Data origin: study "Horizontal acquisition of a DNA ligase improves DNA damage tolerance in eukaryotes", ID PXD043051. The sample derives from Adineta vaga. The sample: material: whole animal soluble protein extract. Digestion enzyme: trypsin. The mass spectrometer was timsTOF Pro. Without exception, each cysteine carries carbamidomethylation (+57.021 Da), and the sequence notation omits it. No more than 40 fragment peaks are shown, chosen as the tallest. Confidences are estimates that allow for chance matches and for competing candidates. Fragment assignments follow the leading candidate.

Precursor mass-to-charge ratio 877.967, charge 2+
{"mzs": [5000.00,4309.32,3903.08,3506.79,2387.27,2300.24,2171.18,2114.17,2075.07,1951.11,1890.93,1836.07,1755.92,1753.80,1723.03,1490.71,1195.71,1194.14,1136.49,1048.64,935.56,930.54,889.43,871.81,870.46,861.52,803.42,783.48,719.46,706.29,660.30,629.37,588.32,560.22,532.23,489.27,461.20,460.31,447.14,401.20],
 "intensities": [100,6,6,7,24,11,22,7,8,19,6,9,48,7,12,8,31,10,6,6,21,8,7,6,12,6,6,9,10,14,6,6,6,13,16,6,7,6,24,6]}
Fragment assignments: y4 (460.31) | y8 (935.56) | y9 (1048.64) | y10 (1195.71) | b4 (447.14) | b5 (560.22) | a5 (532.23)
Suggested sequence: TDDDIFINTFLLLSK [highly likely]
Calculated monoisotopic mass: 1753.9138 Da | Bond coverage: 5 of 14 | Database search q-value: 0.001